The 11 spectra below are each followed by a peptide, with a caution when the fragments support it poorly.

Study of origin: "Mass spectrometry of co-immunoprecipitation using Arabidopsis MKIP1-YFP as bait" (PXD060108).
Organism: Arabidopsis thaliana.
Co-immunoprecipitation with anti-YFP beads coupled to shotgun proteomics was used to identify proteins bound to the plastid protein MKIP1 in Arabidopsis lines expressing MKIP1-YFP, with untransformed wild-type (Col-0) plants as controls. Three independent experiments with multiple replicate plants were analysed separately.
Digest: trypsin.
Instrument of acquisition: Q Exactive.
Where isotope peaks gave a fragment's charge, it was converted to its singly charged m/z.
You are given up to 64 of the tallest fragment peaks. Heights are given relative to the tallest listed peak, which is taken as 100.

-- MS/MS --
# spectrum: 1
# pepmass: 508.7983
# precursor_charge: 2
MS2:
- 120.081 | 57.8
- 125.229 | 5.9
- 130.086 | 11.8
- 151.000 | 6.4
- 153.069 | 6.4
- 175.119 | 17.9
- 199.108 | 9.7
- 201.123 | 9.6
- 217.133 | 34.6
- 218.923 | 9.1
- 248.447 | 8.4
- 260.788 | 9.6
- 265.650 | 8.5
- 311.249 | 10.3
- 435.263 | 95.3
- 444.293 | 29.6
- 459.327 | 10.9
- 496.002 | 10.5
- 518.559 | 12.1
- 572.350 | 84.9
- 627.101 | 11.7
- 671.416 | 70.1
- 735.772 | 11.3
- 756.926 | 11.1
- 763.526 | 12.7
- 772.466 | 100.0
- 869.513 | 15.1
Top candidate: FPTVQGIVR, probability 0.99
PTMs: none | Calculated mass: 1015.5815 Da | Backbone bonds with an ion: 6 of 8 | Neutral mass: 1015.582 Da
Assigned peaks: {"imm(F)": 120.081, "y1": 175.119, "int. PT": 199.108, "int. TV": 201.123, "a2": 217.133, "y8^2": 435.263, "y4": 444.293, "y5": 572.350, "y6": 671.416, "y7": 772.466, "y8": 869.513}

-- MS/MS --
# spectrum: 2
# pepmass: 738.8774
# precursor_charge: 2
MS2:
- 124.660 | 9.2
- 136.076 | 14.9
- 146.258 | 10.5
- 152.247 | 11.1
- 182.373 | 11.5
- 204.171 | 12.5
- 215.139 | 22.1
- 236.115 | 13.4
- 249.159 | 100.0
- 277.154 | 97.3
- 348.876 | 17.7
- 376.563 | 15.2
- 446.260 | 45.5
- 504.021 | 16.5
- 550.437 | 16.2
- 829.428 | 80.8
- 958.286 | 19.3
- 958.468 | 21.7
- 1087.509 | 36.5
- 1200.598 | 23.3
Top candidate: YIIEEPLEDVEK, probability 0.90
PTMs: none | Calculated mass: 1475.7395 Da | Backbone bonds with an ion: 4 of 11 | Neutral mass: 1475.740 Da
Assigned peaks: {"imm(Y)": 136.076, "a2": 249.159, "b2": 277.154, "y7": 829.428, "y8": 958.468, "y9": 1087.509, "y10": 1200.598}

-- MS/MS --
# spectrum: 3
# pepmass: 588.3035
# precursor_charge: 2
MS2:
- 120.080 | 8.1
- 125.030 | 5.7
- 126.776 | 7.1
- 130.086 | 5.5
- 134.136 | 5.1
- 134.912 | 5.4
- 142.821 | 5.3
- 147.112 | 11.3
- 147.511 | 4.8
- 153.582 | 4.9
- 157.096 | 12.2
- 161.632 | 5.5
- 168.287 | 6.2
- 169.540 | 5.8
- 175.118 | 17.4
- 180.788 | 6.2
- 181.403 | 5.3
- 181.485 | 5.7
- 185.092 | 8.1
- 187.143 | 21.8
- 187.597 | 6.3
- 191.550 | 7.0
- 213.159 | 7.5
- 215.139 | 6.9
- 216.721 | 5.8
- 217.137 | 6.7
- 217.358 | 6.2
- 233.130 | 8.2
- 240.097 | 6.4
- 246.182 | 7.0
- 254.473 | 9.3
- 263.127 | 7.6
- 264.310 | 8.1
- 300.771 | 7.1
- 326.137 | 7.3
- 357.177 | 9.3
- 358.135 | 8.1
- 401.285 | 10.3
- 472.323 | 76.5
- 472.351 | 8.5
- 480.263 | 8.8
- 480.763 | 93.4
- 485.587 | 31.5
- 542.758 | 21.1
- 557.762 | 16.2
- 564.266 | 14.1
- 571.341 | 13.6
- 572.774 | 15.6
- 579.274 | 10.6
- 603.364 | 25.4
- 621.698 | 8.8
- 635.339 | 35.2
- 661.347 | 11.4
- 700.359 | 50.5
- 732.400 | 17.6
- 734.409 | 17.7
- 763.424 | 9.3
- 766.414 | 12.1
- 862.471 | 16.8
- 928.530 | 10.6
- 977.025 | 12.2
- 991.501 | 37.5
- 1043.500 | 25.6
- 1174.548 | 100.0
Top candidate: SPEQVLEM(ox)VK, probability 0.99
PTMs: oxidation on M8 | Calculated mass: 1174.5904 Da | Backbone bonds with an ion: 6 of 9 | Neutral mass: 1174.592 Da
Assigned peaks: {"y1-NH3": 130.086, "y1": 147.112, "a2": 157.096, "b2": 185.092, "y2": 246.182, "y5-CH4SO": 571.341, "y5": 635.339, "y6": 734.409, "y7": 862.471, "y8": 991.501}

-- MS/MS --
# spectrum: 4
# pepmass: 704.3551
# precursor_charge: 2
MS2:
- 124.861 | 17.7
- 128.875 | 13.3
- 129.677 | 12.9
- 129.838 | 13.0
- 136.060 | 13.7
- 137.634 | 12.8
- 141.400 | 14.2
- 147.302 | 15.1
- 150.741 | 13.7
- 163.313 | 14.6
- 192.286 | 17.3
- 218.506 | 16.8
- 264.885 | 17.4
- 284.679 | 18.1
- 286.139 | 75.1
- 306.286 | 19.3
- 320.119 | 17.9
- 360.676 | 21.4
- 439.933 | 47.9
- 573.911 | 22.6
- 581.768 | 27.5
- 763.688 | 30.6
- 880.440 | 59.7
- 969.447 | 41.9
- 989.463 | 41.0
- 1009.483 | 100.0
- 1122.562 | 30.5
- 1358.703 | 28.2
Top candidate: VGELEEEFQSIK, probability 0.90
PTMs: none | Calculated mass: 1406.6929 Da | Backbone bonds with an ion: 3 of 11 | Neutral mass: 1406.696 Da
Assigned peaks: {"b3": 286.139, "y7": 880.440, "y8": 1009.483, "y9": 1122.562}

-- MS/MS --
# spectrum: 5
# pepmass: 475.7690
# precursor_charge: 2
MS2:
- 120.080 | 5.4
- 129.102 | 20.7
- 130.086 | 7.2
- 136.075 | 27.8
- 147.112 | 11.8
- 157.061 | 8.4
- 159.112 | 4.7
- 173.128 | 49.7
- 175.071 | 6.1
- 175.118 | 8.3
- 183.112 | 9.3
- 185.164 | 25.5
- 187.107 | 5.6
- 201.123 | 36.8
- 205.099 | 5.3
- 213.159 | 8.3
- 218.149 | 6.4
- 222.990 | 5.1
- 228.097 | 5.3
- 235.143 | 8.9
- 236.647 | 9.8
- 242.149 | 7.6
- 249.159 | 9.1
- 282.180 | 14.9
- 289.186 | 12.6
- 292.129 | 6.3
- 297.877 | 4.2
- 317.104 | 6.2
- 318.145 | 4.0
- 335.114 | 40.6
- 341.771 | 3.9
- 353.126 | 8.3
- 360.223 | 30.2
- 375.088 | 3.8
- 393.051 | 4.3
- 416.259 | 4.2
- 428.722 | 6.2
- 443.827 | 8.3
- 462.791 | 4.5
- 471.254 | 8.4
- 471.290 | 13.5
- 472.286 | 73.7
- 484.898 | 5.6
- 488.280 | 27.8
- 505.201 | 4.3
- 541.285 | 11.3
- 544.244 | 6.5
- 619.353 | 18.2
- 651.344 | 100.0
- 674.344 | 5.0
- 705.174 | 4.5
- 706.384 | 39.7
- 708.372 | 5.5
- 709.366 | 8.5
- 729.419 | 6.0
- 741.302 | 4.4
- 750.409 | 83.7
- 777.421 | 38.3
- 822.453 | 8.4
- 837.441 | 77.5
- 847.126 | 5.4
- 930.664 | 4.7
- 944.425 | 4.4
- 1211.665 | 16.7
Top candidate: LSVYQAAAK, probability 0.99
PTMs: none | Calculated mass: 949.5233 Da | Backbone bonds with an ion: 8 of 8 | Neutral mass: 949.523 Da
Assigned peaks: {"y1-H2O": 129.102, "y1-NH3": 130.086, "imm(Y)": 136.075, "y1": 147.112, "int. SV-CO": 159.112, "a2": 173.128, "b2-H2O": 183.112, "int. SV": 187.107, "b2": 201.123, "y2": 218.149, "b3-H2O": 282.180, "y3": 289.186, "int. YQ": 292.129, "y4": 360.223, "y5-NH3": 471.254, "y5": 488.280, "y6": 651.344, "y7": 750.409, "y8": 837.441}

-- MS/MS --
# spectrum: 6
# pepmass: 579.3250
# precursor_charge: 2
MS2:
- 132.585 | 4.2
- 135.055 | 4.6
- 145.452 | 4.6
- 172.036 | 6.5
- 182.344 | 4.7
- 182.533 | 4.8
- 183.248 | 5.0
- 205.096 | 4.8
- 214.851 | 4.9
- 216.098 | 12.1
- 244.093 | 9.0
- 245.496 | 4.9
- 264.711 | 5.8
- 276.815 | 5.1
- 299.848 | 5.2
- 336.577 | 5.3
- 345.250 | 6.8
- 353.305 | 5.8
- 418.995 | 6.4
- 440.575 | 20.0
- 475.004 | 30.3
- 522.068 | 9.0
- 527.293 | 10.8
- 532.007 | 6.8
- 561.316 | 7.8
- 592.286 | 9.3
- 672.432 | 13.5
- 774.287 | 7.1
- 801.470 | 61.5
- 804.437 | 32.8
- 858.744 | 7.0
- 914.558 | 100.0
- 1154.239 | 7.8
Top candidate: NELEDVLVVK, probability 0.90
PTMs: none | Calculated mass: 1156.6340 Da | Backbone bonds with an ion: 4 of 9 | Neutral mass: 1156.635 Da
Assigned peaks: {"a2": 216.098, "b2": 244.093, "y3": 345.250, "y6": 672.432, "y7": 801.470, "y8": 914.558}

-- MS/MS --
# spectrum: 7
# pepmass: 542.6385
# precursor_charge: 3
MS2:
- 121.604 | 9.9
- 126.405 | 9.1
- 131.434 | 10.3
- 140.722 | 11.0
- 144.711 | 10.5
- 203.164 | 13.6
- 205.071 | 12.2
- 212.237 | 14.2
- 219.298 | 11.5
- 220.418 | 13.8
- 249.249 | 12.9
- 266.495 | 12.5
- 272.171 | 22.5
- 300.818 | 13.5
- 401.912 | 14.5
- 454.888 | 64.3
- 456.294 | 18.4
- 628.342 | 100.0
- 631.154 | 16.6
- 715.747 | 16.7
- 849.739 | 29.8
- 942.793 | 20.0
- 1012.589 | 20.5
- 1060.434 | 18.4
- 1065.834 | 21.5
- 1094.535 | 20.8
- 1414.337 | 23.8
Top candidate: TGFPNIALALGDALPR, probability 0.60
Neutral mass: 1624.894 Da
Assigned peaks: {"y2": 272.171, "y4": 456.294, "y6": 628.342}

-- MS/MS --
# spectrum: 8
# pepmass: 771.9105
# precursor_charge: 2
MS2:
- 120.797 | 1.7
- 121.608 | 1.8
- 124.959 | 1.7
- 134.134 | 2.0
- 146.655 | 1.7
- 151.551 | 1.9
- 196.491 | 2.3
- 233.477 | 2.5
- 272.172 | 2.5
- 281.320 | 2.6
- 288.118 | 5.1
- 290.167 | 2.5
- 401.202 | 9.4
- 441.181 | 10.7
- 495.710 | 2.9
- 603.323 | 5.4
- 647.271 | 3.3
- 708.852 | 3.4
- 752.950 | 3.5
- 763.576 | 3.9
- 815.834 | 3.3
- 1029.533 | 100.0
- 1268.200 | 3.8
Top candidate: ITGELPESISNINR, probability 0.60
Neutral mass: 1541.806 Da
Assigned peaks: {"int. TGE": 288.118, "b4": 401.202, "y5": 603.323, "y9": 1029.533}

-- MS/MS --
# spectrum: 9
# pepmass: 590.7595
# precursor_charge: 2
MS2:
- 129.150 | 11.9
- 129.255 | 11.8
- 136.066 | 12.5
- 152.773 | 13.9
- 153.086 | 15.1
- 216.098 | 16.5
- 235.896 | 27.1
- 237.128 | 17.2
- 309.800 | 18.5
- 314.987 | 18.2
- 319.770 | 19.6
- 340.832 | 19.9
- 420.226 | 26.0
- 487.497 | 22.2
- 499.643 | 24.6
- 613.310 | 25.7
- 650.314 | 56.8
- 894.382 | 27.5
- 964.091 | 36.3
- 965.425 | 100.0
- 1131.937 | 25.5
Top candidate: SQADEPGYADK, probability 0.90
PTMs: none | Calculated mass: 1179.5044 Da | Backbone bonds with an ion: 3 of 10 | Neutral mass: 1179.504 Da
Assigned peaks: {"b2": 216.098, "y6": 650.314, "y8": 894.382, "y9": 965.425}

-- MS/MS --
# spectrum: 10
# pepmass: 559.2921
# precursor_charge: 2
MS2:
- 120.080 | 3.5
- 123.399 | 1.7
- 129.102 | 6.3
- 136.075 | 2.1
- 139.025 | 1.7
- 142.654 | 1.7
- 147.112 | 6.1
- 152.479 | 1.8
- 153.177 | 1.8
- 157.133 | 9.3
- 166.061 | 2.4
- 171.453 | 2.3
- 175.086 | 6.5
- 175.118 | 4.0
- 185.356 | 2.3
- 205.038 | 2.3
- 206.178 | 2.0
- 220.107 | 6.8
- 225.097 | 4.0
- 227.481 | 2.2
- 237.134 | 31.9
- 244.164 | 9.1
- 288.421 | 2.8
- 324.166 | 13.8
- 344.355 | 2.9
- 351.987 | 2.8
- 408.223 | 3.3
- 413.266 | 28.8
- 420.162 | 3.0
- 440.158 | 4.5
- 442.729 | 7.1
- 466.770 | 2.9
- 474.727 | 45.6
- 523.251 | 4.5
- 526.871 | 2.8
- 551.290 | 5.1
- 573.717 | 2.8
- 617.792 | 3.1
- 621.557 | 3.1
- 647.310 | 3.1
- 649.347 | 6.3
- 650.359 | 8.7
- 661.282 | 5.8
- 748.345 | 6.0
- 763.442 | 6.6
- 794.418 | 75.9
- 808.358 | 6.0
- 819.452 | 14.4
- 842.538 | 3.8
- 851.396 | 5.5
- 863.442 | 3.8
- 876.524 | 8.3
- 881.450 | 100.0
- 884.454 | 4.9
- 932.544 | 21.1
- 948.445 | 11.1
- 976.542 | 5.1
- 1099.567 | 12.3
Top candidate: VHSPLFFDR, probability 0.90
PTMs: none | Calculated mass: 1116.5716 Da | Backbone bonds with an ion: 3 of 8 | Species: Arabidopsis thaliana | Neutral mass: 1116.570 Da
Assigned peaks: {"imm(F)": 120.080, "y1": 175.118, "int. HS": 225.097, "b2": 237.134, "b3": 324.166, "int. LFFD": 523.251, "y6": 794.418, "y7-H2O": 863.442, "y7": 881.450}

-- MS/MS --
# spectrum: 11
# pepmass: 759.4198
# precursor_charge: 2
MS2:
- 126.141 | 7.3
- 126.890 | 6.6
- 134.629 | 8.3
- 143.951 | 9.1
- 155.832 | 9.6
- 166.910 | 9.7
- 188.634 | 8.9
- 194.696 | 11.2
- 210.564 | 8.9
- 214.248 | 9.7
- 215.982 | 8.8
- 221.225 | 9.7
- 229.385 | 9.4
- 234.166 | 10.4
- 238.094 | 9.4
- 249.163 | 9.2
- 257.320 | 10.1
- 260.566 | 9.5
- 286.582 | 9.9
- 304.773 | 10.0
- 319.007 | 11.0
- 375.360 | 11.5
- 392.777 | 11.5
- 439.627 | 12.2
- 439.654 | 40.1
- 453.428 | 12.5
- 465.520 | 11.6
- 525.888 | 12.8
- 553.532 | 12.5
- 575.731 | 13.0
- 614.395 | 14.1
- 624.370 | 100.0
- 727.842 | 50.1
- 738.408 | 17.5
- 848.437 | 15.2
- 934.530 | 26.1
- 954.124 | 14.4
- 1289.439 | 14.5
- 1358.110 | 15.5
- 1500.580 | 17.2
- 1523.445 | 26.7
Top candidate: AIGLDNPVNPPPVSK, probability 0.60
Neutral mass: 1516.825 Da
Assigned peaks: {"y6": 624.370, "y7": 738.408, "y9": 934.530}